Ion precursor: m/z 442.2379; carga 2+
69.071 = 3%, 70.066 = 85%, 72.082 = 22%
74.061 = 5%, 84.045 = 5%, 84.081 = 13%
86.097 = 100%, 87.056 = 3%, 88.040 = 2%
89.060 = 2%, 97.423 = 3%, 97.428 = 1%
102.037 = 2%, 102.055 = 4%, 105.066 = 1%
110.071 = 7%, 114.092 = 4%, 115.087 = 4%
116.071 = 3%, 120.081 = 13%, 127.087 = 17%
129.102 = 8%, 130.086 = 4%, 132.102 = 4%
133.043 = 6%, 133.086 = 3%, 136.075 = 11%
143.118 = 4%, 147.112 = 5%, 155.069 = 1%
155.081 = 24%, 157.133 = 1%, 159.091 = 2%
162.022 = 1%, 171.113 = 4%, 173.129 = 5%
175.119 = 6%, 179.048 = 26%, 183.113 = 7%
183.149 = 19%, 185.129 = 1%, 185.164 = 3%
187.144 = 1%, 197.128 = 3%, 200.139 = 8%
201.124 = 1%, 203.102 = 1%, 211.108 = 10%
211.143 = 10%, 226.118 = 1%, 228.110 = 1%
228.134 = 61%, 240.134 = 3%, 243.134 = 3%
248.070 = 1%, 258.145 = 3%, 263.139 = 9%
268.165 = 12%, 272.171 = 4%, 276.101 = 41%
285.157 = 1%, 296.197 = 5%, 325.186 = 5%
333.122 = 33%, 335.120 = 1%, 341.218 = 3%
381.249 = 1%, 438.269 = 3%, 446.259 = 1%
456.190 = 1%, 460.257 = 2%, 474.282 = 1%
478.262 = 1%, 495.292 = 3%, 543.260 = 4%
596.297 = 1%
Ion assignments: 179.048 [y1], 276.101 [y2], 333.122 [y3], 543.260 [y5], 228.134 [b2], 341.218 [b3], 438.269 [b4], 211.108 [b2-NH3], 200.139 [a2], 127.087 [internal GP-CO], 143.118 [internal IG-CO], 155.081 [internal GP], 171.113 [internal IG], 183.149 [internal IP-CO], 211.143 [internal IP], 268.165 [internal PIG], 325.186 [internal NIP], 381.249 [internal IPIG], 70.066 [imm P], 86.097 [imm L/I], 87.056 [imm N], 133.043 [imm C(cam)]
Assignment: INIPIGPC[+57.0215] [99%]
Mods: carbamidomethylation on C8 | Molecular formula: C39H66N10O11S | Calculated mass: 882.4633 Da | Error: -2.3 ppm | Intensity explained: 70% | Protein: Frizzled-4 (FZD4, Q9ULV1) | Position in protein: 110-117 | Neutral mass: 882.461 Da | Termini: one end was not made by the enzyme | Order not shown by the fragments: I1-N2

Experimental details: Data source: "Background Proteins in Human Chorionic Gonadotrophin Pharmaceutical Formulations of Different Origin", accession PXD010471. The biological material was derived from Homo sapiens. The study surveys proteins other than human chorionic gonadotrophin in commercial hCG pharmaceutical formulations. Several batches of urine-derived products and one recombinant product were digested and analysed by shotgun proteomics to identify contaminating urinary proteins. Digestion enzyme: trypsin. Fragmentation: HCD; instrument: Q Exactive.